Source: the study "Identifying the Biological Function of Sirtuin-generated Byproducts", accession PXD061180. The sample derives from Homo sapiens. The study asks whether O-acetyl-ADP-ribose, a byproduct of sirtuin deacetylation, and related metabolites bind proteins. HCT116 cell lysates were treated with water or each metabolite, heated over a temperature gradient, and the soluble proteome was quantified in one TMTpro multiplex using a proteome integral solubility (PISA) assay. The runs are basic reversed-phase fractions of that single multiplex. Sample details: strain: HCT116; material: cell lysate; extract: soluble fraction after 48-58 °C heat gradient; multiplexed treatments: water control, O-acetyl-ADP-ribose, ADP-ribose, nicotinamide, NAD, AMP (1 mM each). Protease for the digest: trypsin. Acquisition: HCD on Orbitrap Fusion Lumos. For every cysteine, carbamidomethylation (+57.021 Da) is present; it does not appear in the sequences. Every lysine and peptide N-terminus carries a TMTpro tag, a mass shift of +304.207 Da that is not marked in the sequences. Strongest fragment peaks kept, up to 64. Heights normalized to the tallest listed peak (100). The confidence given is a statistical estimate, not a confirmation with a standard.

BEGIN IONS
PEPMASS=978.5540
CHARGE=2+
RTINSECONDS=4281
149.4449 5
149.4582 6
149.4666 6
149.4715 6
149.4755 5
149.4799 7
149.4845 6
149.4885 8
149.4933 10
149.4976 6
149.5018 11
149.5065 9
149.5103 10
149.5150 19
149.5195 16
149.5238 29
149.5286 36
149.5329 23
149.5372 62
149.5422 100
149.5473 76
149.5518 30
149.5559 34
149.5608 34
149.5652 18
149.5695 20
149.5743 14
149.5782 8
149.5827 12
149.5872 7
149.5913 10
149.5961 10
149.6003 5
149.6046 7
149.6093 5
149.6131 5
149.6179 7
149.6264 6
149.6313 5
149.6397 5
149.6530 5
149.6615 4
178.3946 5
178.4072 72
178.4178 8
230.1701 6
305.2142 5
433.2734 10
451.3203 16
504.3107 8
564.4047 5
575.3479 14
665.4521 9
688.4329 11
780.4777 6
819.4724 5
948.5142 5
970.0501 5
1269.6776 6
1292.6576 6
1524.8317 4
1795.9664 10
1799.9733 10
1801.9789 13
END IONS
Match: QAAIMELDDTLK (highly likely)
PTMs: only the fixed ones; Calculated mass: 1955.0895 Da; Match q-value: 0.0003; Measured neutral mass: 1955.093 Da; Specificity: one end was not made by the enzyme; Order not fixed by the main ion series: L7-D8
What each peak is: 305.2142 = whole tag, 433.2734 = b1+, 451.3203 = y1+, 504.3107 = b2+, 564.4047 = y2+, 575.3479 = b3+, 665.4521 = y3+, 688.4329 = b4+, 780.4777 = y4+, 819.4724 = b5+, 948.5142 = b6+